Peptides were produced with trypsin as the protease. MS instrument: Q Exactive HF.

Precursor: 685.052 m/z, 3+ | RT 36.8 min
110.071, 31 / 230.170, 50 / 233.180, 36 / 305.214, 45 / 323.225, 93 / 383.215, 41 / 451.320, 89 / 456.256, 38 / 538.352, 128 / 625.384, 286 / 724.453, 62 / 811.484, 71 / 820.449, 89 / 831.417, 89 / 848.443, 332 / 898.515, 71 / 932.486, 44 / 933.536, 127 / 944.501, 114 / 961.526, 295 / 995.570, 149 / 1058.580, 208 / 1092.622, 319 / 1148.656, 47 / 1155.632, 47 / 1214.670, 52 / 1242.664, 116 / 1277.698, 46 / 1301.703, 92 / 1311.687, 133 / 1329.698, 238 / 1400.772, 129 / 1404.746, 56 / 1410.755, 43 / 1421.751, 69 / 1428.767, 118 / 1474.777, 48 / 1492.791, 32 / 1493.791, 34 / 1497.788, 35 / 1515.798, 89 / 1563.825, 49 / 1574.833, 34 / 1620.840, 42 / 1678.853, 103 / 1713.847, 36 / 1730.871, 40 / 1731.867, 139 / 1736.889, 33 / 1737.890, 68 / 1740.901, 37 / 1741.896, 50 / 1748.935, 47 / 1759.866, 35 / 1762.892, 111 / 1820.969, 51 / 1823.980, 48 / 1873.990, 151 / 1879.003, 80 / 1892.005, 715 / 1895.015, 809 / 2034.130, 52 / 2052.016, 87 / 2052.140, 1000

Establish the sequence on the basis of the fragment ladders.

The 3+ precursor ion, m/z 685.052, has neutral mass 2052.134 Da.

y ladder, starting at 19.018 for water plus a proton, read from the C-terminus:
y1 451.320: +432.302 = K(+304.21)
y2 538.352: +87.032 = S
y3 625.384: +87.032 = S
y4 724.453: +99.069 = V
y5 811.484: +87.031 = S
y6 898.515: +87.031 = S
y7 995.570: +97.055 = P
y8 1092.622: +97.052 = P
From the final y ion to the whole peptide (MH+): 960.52 = an open gap

b ions in order from the N-terminus, measured from a proton (1.007):
b 848.443: +847.436 = an open gap
b 961.526: +113.083 = L/I
b 1058.580: +97.054 = P
b 1155.632: +97.052 = P
b 1242.664: +87.032 = S
b 1329.698: +87.034 = S
b 1428.767: +99.069 = V
b 1515.798: +87.031 = S
Subtract the last b ion from the whole peptide (MH+, less water): 519.33 = a gap (could be K(+304.21) + S, in either order)

Result: (847.436 Da)LPPSSVSSK(tmtpro), incomplete where a mass is shown. Read L as L or I.

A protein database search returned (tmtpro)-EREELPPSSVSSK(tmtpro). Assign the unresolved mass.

847.436 Da is (tmtpro)-EREE, whose residues add up to 847.436.
Peptide mass: 2052.135 Da (calculated).

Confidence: near certain, 98%
Interpreted peaks:
451.32  y(1)
538.35  y(2)
625.38  y(3)
724.45  y(4)
811.48  y(5)
898.52  y(6)
995.57  y(7)
1092.62  y(8)
848.44  b(4)
961.53  b(5)
1058.58  b(6)
1155.63  b(7)
1242.66  b(8)
1329.70  b(9)
1428.77  b(10)
1515.80  b(11)
831.42  b(4)-NH3
944.50  b(5)-NH3
1311.69  b(9)-H2O
1410.76  b(10)-H2O
1497.79  b(11)-H2O
820.45  a(4)
933.54  a(5)
1214.67  a(8)
1301.70  a(9)
1400.77  a(10)
305.21  tag ion